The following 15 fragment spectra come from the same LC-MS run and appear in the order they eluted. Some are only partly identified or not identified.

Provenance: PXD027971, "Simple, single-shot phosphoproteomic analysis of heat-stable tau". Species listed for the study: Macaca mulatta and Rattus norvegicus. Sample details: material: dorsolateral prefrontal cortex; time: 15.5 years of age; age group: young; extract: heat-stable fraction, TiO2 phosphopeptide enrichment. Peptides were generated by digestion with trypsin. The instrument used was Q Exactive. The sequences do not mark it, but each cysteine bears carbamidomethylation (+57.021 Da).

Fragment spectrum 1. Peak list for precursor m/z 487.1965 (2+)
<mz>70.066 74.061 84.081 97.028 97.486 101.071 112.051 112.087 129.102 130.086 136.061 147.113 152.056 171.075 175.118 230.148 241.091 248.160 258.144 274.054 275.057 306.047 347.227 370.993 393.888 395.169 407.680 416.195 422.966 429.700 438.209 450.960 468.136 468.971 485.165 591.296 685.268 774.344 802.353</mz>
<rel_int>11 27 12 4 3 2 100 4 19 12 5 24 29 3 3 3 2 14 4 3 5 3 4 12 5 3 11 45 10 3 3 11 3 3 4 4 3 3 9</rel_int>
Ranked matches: no confident match
Precursor neutral mass: 972.378 Da

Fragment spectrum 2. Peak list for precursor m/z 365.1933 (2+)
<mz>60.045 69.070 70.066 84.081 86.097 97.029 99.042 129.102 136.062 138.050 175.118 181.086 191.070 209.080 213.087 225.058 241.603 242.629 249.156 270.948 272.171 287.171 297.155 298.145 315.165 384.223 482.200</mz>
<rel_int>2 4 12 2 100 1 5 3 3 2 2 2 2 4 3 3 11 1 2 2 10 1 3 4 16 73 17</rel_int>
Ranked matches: unassigned
Precursor neutral mass: 728.372 Da

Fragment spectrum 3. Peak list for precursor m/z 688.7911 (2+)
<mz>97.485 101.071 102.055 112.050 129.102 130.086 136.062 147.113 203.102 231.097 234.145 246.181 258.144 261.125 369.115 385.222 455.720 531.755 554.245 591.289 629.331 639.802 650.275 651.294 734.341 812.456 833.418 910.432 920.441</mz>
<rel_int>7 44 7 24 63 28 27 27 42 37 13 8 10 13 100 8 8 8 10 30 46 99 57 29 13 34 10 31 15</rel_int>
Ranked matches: none found
Precursor neutral mass: 1375.568 Da

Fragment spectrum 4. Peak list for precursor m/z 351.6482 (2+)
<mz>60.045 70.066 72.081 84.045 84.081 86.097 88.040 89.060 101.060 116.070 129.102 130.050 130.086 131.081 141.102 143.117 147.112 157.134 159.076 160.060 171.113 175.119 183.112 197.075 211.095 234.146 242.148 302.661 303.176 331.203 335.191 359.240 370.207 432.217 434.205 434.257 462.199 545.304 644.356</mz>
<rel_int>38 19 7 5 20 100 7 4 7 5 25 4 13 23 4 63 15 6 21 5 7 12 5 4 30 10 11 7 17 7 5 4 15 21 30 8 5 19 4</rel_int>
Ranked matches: unknown
Precursor neutral mass: 701.282 Da

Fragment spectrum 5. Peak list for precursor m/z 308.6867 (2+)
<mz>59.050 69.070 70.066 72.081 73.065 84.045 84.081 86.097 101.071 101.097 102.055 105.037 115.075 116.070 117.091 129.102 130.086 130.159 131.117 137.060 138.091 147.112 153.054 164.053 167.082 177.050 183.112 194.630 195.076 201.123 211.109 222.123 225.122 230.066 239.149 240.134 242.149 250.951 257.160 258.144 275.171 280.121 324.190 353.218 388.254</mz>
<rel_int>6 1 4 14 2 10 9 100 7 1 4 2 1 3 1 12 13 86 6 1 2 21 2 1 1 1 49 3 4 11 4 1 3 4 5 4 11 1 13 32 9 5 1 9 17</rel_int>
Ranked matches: no peptide assigned
Precursor neutral mass: 615.359 Da

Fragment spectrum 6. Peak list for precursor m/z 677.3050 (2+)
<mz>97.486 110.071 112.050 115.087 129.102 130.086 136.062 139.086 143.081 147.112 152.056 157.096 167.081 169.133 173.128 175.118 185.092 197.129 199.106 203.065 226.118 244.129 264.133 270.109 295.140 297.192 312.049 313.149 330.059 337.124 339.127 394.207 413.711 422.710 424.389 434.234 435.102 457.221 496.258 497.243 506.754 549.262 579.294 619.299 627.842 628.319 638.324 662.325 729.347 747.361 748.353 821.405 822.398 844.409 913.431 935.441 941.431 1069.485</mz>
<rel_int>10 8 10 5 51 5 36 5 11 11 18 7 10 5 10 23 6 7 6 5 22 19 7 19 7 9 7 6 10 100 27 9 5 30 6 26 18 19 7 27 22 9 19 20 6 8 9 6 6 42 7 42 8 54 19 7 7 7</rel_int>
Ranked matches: unidentified
Precursor neutral mass: 1352.595 Da

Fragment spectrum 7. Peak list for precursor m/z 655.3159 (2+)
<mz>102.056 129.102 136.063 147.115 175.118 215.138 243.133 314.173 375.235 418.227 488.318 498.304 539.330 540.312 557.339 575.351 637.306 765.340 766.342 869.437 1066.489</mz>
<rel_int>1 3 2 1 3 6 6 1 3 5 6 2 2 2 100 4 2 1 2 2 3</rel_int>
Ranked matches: unassigned
Precursor neutral mass: 1308.617 Da

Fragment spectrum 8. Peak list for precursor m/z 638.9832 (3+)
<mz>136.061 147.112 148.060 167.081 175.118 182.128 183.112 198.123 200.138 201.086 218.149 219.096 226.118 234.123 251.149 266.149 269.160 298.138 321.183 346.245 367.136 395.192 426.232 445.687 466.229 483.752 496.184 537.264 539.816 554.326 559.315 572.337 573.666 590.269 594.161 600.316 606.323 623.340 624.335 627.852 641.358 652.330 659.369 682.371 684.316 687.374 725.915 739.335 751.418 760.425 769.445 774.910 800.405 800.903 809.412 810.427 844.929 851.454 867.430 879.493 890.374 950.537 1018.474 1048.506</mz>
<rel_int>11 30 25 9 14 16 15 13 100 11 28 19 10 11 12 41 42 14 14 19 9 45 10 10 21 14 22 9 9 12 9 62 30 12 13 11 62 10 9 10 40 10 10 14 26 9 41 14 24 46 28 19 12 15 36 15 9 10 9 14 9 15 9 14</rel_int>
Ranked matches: no reliable match
Precursor neutral mass: 1913.928 Da

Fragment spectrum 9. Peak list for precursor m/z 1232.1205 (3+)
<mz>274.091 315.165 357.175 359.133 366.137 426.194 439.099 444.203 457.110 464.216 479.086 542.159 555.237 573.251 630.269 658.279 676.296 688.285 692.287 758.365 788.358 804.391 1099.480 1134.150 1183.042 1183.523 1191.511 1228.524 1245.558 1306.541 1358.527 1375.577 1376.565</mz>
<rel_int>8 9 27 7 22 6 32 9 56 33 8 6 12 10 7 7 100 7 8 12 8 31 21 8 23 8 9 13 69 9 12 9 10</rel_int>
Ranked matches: not identified
Precursor neutral mass: 3693.340 Da

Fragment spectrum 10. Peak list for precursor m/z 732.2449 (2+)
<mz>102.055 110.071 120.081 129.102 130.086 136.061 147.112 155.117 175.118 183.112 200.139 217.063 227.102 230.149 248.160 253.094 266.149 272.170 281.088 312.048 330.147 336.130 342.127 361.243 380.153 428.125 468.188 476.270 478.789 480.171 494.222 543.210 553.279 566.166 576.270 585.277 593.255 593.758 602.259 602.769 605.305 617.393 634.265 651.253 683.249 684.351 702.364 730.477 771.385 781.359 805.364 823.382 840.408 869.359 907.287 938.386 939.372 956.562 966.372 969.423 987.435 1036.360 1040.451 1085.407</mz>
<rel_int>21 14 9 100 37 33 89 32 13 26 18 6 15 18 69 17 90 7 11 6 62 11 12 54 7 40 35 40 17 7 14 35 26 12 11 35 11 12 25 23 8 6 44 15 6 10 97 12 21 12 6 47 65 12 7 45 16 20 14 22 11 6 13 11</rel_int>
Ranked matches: no reliable match
Precursor neutral mass: 1462.475 Da

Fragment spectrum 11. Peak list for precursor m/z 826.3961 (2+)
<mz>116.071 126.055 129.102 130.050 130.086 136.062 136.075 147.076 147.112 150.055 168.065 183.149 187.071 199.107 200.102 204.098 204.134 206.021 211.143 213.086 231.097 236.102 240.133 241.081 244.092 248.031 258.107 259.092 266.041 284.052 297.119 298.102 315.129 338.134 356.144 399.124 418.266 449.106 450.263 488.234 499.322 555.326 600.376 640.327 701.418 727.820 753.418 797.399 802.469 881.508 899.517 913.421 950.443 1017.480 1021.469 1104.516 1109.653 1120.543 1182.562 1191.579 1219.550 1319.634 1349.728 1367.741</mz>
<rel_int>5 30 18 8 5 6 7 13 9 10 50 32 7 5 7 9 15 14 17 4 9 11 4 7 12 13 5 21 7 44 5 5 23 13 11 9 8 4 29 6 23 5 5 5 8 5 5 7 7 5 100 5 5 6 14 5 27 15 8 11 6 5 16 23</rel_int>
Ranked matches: no confident match
Precursor neutral mass: 1650.778 Da

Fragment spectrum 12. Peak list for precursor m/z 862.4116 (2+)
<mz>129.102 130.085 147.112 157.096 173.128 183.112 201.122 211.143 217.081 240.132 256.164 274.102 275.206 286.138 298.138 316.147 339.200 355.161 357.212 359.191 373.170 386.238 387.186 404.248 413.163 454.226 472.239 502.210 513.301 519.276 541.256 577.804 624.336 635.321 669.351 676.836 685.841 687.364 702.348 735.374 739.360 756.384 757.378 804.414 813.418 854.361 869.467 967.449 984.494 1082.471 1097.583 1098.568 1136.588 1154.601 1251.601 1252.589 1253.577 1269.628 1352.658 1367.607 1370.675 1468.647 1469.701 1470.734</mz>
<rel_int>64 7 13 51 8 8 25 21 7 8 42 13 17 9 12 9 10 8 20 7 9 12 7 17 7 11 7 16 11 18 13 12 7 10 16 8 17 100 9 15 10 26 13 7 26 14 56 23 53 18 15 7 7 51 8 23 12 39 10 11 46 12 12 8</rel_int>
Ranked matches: unknown
Precursor neutral mass: 1722.809 Da

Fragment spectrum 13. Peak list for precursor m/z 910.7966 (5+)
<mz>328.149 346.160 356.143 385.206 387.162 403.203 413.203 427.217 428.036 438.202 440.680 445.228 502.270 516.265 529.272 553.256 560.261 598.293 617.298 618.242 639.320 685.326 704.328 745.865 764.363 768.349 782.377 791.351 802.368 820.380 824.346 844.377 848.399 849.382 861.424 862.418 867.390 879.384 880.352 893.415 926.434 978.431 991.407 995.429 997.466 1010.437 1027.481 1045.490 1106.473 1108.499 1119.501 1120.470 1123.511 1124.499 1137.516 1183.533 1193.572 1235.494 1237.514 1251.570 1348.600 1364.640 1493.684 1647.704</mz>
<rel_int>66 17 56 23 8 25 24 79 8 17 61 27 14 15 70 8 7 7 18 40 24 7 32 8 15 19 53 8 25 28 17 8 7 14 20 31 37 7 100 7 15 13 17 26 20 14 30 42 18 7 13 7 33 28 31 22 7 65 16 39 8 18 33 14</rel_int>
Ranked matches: {"EFQTGKEPQPS[+79.9663]PPAQETGYSTLAQSYPSDLPEEPSS[+79.9663]PQER": "likely"}
Precursor neutral mass: 4548.947 Da
Peak identities: 356.143 -> int(PEE) | 387.162 -> b3-H2O | 413.203 -> int(PSDL) | 440.680 -> y7++ | 529.272 -> y4 | 598.293 -> y5-H3PO4 | 685.326 -> y6-H3PO4 | 782.377 -> y7-H3PO4 | 802.368 -> b7-H2O | 820.380 -> b7 | 824.346 -> y14++ | 880.352 -> y7 | 995.429 -> b18++ | 1027.481 -> b9-H2O | 1045.490 -> b9 | 1120.470 -> b20++ | 1137.516 -> y10-H3PO4 | 1235.494 -> y10

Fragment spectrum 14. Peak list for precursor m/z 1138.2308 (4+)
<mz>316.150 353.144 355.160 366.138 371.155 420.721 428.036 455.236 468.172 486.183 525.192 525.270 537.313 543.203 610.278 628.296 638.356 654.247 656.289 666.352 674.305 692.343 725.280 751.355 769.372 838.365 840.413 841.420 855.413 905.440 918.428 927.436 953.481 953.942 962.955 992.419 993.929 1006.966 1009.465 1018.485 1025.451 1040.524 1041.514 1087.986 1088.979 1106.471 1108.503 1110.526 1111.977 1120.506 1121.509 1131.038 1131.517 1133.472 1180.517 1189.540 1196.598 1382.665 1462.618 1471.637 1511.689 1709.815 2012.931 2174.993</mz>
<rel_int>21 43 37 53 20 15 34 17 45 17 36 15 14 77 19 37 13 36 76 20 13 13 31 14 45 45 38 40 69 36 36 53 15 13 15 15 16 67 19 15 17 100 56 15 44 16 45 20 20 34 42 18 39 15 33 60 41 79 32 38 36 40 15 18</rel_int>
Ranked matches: not identified
Precursor neutral mass: 4548.894 Da

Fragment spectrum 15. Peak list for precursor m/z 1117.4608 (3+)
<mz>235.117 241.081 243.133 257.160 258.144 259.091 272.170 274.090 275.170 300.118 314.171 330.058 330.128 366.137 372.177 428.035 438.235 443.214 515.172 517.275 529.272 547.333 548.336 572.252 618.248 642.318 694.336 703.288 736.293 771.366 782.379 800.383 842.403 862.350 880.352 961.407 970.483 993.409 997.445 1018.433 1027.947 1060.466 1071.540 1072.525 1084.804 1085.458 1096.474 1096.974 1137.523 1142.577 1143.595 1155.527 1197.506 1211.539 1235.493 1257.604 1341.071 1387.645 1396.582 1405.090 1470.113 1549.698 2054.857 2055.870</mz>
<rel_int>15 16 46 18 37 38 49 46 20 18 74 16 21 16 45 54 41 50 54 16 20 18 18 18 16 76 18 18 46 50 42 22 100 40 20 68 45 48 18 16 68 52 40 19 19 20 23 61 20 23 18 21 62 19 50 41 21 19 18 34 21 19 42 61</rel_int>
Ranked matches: unknown
Precursor neutral mass: 3349.361 Da